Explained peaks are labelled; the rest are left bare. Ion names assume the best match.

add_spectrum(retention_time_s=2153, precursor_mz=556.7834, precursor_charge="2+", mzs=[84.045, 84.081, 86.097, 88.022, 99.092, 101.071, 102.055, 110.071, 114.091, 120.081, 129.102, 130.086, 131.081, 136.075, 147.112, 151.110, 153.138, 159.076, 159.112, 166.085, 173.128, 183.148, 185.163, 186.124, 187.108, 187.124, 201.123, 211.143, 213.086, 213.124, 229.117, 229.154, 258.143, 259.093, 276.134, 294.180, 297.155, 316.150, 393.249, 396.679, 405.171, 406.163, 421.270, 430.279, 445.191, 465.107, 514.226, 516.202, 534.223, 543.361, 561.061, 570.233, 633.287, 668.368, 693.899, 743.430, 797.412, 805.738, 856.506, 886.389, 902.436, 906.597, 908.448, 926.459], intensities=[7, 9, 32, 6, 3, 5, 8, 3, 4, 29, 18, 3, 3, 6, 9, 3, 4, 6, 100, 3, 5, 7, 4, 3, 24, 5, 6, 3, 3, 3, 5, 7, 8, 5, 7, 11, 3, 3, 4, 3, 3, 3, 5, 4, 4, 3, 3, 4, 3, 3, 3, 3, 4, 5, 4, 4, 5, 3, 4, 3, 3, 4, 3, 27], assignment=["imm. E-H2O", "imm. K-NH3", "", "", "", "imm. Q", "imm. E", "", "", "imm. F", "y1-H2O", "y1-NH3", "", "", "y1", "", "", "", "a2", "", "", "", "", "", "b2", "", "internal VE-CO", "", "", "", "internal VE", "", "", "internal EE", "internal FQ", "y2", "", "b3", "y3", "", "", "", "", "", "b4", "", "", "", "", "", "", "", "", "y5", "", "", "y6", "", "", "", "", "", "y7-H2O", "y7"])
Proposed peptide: SVEEFQVFK (98%)
Mods: none | Elemental formula: C52H77N11O16 | Calculated monoisotopic mass: 1111.5550 Da | Precursor mass error: -2.5 ppm | Bond coverage: 6 of 8 | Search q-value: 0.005 | Protein match: Transcription termination factor 4, mitochondrial (MTERF4, Q7Z6M4) | Organism: Homo sapiens | Order taken from the database: S1-V2, F5-Q6

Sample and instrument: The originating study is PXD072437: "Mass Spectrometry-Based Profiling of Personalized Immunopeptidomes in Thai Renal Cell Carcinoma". This one is from Homo sapiens. Experimental condition: material: kidney tumour tissue; clinical group: renal cell carcinoma; extract: HLA class I immunopeptides (W6/32 immunoprecipitation); fraction: 4. The peptides under study were measured in the absence of a protease digestion step. Spectrometer: Q Exactive HF.